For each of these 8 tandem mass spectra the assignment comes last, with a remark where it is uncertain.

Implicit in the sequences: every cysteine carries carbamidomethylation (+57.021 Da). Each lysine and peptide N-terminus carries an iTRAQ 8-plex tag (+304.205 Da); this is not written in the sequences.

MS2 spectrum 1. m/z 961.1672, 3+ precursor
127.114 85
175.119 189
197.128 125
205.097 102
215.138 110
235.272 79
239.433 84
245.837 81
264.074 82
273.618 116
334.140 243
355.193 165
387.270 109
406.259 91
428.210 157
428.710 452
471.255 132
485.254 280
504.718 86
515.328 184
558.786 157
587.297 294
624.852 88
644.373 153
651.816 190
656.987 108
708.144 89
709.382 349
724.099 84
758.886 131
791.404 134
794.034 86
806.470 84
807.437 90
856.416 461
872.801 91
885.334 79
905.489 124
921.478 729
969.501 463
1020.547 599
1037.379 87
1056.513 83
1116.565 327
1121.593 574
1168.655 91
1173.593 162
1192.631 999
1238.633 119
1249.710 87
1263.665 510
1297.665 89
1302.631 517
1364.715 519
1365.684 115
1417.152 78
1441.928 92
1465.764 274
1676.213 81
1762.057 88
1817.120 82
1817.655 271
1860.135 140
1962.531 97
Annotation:
175.12,y(1) +R
387.27,y(3) +VI
515.33,y(4) +Q
644.37,y(5) +E
807.44,y(6) +Y
921.48,y(7) +N
1020.55,y(8) +V
1121.59,y(9) +T
1192.63,y(10) +A
1263.67,y(11) +A
1364.72,y(12) +T
1465.76,y(13) +T
406.26,b(1) +T
709.38,b(4) +GM[Oxidation]V
856.42,b(5) +M[Oxidation]
969.50,b(6) +I
1116.57,b(7) +F
1173.59,b(8) +G
1302.63,b(9) +E
1238.63,b(9)-CH4SO
197.13,internal IT-H2O
205.10,internal FG
215.14,internal IT
334.14,internal FGE
Peptide candidates:
#1 TGM[Oxidation]VM[Oxidation]IFGEITTAATVNYEQVIR as its M+1 isotope: 0.99
Share of listed intensity explained: 61%

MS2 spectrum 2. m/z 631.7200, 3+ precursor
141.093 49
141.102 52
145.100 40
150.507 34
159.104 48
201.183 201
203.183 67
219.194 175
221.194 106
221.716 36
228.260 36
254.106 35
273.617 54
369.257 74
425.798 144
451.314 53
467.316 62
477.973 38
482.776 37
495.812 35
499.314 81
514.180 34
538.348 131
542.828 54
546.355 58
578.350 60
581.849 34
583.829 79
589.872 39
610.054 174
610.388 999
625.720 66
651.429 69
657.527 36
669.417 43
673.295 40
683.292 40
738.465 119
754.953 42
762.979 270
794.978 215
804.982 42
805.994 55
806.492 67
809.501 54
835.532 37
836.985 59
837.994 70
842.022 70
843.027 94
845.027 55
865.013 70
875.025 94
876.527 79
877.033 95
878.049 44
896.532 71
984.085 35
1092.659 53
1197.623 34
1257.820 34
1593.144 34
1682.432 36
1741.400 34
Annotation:
451.31,y(1) +K
538.35,y(2) +S
651.43,y(3) +L
738.47,y(4) +S
809.50,y(5) +A
896.53,y(6) +S
369.26,b(1)²⁺ +K
425.80,b(2)²⁺ +L
499.31,b(3)²⁺ +M[Oxidation]
542.83,b(4)²⁺ +S
578.35,b(5)²⁺ +A
1092.66,y(8)-CH4SO
610.39,precursor-CH4SO³⁺
625.72,precursor-H2O³⁺
Peptide candidates:
#1 KLM[Oxidation]SASLSK: 0.99
Share of listed intensity explained: 38%

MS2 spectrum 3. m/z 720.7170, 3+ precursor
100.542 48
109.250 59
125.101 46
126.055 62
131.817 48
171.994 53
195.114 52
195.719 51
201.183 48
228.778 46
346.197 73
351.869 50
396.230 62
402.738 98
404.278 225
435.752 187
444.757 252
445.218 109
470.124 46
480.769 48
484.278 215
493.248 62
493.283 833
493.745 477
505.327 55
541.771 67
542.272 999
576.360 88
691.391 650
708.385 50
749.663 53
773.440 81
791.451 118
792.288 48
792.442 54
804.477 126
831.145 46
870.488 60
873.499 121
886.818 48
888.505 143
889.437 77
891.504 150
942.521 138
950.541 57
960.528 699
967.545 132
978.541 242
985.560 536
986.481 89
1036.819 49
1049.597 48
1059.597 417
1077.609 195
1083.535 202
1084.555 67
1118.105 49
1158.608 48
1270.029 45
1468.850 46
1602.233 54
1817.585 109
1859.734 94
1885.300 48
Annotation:
889.44,y(5)
445.22,y(5)²⁺
986.48,y(6) +P
493.75,y(6)²⁺
1083.54,y(7) +P
542.27,y(7)²⁺
404.28,b(1) +V
505.33,b(2) +T
576.36,b(3) +A
691.39,b(4) +D
804.48,b(5) +L
891.50,b(6) +S
978.54,b(7) +S
1077.61,b(8) +V
791.45,y(5)-H3PO4
396.23,y(5)-H3PO4²⁺
888.51,y(6)-H3PO4
444.76,y(6)-H3PO4²⁺
985.56,y(7)-H3PO4
493.28,y(7)-H3PO4²⁺
873.50,b(6)-H2O
960.53,b(7)-H2O
1059.60,b(8)-H2O
950.54,a(7)
1049.60,a(8)
195.11,internal PP
792.44,y(5)-H3PO4 M+1
1084.56,y(7) M+1
Peptide candidates:
#1 VTADLSSVPPPSSS[Phospho]K: 0.45
#2 VTADLSSVPPPSS[Phospho]SK: 0.30
#3 VTADLSSVPPPS[Phospho]SSK: 0.25
The doubt is over which residue is modified.

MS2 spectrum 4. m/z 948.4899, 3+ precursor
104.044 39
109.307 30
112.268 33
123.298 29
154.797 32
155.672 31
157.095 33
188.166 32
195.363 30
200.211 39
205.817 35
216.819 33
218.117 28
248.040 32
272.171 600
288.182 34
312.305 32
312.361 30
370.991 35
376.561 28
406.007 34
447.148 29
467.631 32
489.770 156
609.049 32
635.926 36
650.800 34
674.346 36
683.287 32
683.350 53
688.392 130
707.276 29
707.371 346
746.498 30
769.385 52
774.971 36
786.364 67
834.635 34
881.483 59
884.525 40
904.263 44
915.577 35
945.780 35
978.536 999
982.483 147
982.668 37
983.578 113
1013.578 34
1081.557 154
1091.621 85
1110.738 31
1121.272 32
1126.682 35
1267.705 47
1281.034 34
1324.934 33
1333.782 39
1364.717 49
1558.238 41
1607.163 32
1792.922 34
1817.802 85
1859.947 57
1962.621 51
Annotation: no ion series assigned
Peptide candidates: unidentified

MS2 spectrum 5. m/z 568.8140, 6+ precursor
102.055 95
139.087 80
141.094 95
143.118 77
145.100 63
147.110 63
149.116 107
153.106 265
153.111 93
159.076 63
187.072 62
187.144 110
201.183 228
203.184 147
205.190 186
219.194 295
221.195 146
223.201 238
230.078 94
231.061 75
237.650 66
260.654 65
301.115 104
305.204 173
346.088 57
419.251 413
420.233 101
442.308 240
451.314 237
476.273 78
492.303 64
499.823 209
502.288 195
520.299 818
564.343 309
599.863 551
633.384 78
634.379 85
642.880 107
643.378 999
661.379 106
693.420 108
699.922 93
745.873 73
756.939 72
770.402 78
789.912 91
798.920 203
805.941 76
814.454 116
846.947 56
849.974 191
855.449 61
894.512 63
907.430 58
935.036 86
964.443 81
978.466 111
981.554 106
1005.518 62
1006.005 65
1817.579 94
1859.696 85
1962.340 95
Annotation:
451.31,y(1) +K
442.31,y(2)²⁺ +K
499.82,y(3)²⁺ +D
564.34,y(4)²⁺ +E
599.86,y(5)²⁺ +A
643.38,y(6)²⁺ +S
699.92,y(7)²⁺ +L
756.94,y(8)²⁺ +N
814.45,y(9)²⁺ +D
849.97,y(10)²⁺ +A
935.04,y(12)²⁺ +GL
419.25,b(1) +N
520.30,b(2) +T
633.38,b(3) +L
978.47,b(6) +DDD
770.40,b(8)²⁺ +EK
798.92,b(9)²⁺ +G
855.45,b(10)²⁺ +L
1005.52,b(13)²⁺ +ADN
634.38,y(6)-H2O²⁺
805.94,y(9)-NH3²⁺
502.29,b(2)-H2O
789.91,b(9)-H2O²⁺
846.95,b(10)-NH3²⁺
492.30,a(2)
159.08,internal SA
187.07,internal AD
230.08,internal DN
231.06,internal DD
301.12,internal ADN
346.09,internal DDD
102.06,immonium E
1006.01,b(13)²⁺ M+1
Peptide candidates:
#1 NTLDDDEKGLADNLSAEDKK: 0.99
Share of listed intensity explained: 63%

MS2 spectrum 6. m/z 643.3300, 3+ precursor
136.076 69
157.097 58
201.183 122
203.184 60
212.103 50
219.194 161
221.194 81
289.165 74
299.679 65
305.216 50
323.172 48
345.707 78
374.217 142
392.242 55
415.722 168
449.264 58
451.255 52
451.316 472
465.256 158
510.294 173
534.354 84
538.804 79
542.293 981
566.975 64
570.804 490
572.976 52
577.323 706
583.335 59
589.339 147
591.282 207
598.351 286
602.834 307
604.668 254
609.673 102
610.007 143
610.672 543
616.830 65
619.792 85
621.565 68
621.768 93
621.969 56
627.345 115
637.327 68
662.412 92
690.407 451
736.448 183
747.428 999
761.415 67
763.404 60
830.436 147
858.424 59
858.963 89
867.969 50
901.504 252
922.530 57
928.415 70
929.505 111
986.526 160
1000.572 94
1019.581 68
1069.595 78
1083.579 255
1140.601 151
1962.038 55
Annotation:
451.32,y(1) +K
598.35,y(2) +M[Oxidation]
299.68,y(2)²⁺
761.42,y(3) +Y
928.42,y(4) +S[Phospho]
591.28,y(7)²⁺ +PGV
619.79,y(8)²⁺ +G
392.24,b(1) +S
449.26,b(2) +G
577.32,b(3) +Q
690.41,b(4) +L
747.43,b(5) +G
901.50,b(7) +PG
1000.57,b(8) +V
534.35,y(2)-CH4SO
830.44,y(4)-H3PO4
415.72,y(4)-H3PO4²⁺
929.51,y(5)-H3PO4
465.26,y(5)-H3PO4²⁺
986.53,y(6)-H3PO4
1083.58,y(7)-H3PO4
542.29,y(7)-H3PO4²⁺
1140.60,y(8)-H3PO4
570.80,y(8)-H3PO4²⁺
627.35,y(9)-H3PO4²⁺
1069.60,b(9)-H3PO4
662.41,a(4)
610.67,precursor-H3PO4³⁺
637.33,precursor-H2O³⁺
157.10,internal GV
212.10,internal GPG
136.08,immonium Y
305.22,tag ion
Peptide candidates:
#1 SGQLGPGVS[Phospho]YM[Oxidation]K: 0.99
Share of listed intensity explained: 71%

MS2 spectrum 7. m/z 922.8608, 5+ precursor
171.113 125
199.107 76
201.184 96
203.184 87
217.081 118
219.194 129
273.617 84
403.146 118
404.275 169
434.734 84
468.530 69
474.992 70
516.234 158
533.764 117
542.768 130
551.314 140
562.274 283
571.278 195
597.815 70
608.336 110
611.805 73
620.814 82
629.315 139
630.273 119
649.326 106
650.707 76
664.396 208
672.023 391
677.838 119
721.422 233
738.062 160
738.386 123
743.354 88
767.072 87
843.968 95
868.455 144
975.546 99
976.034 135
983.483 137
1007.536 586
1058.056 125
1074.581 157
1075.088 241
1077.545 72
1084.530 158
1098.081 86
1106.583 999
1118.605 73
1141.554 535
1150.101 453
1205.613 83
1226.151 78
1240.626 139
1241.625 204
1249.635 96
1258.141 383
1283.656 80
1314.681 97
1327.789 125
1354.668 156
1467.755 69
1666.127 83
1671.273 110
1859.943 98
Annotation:
1327.79,y(6)
664.40,y(6)²⁺
843.97,y(9)²⁺ +TEE
1007.54,y(12)²⁺ +PTE
672.02,y(12)³⁺
1058.06,y(13)²⁺ +T
1106.58,y(14)²⁺ +P
738.06,y(14)³⁺
1150.10,y(15)²⁺ +S
767.07,y(15)³⁺
1258.14,y(17)²⁺ +SE
1314.68,y(18)²⁺ +I
404.28,b(1) +V
551.31,b(2) +M[Oxidation]
608.34,b(3) +G
721.42,b(4) +L
868.46,b(5) +M[Oxidation]
983.48,b(6) +D
1084.53,b(7) +T
1141.55,b(8) +G
1240.63,b(9) +V
1354.67,b(11) +GG
1467.76,b(12) +I
975.55,y(12)-CH4SO²⁺
1074.58,y(14)-CH4SO²⁺
1098.08,y(14)-NH3²⁺
1205.61,y(16)-H2O²⁺
1226.15,y(17)-CH4SO²⁺
1249.64,y(17)-NH3²⁺
1077.55,b(8)-CH4SO
171.11,internal GL
199.11,internal PT
217.08,internal DT
403.15,internal SDAE
738.39,y(14)³⁺ M+1
976.03,y(12)-CH4SO²⁺ M+1
1075.09,y(14)-CH4SO²⁺ M+1
1241.63,b(9) M+1
Peptide candidates:
#1 VM[Oxidation]GLM[Oxidation]DTGVGGISDAEIISESPTPTETEEPKM[Oxidation]EAK: 0.90
#2 VM[Oxidation]GLM[Oxidation]DTGVGGISDAEIISESPTPTETEEP[Oxidation]KMEAK: 0.05
The doubt is over which residue is modified.
Share of listed intensity explained: 73%

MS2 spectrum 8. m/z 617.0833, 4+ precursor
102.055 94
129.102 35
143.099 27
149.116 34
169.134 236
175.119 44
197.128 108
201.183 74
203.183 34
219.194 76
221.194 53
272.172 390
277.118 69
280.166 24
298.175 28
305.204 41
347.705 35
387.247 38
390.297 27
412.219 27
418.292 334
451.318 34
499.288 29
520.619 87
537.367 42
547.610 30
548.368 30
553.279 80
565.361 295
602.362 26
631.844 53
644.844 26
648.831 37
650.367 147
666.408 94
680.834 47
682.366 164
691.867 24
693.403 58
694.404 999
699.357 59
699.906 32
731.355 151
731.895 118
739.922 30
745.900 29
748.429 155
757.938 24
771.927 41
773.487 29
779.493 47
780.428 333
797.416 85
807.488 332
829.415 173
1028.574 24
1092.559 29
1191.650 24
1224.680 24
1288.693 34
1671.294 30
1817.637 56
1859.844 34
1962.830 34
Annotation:
175.12,y(1) +R
272.17,y(2) +P
680.83,y(8)²⁺
731.36,y(9)²⁺ +T
829.42,y(11)²⁺ +PV
553.28,y(11)³⁺
418.29,b(1) +L
565.36,b(2) +F
694.40,b(3) +E
807.49,b(4) +L
773.49,y(4)-H3PO4
387.25,y(4)-H3PO4²⁺
631.84,y(8)-H3PO4²⁺
648.83,y(8)-CH4SO²⁺
682.37,y(9)-H3PO4²⁺
699.36,y(9)-CH4SO²⁺
731.90,y(10)-H3PO4²⁺
780.43,y(11)-H3PO4²⁺
797.42,y(11)-CH4SO²⁺
390.30,a(1)
537.37,a(2)
666.41,a(3)
779.49,a(4)
169.13,internal PV-CO
197.13,internal PV
277.12,internal FE
280.17,internal PVT-H2O
298.18,internal PVT
412.22,internal PVTN
102.06,immonium E
Peptide candidates:
#1 LFELPVTNLM[Oxidation]DKS[Phospho]PR as its M+1 isotope: 0.99
Share of listed intensity explained: 75%

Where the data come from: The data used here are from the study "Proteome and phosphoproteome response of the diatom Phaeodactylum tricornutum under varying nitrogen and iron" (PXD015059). The sample material stems from Phaeodactylum tricornutum. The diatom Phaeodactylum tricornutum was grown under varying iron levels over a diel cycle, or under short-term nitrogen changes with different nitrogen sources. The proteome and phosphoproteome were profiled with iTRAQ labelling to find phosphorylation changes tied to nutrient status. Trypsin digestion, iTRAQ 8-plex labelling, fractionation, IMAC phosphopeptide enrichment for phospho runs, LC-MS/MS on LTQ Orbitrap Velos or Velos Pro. Spectra from LTQ Orbitrap Velos.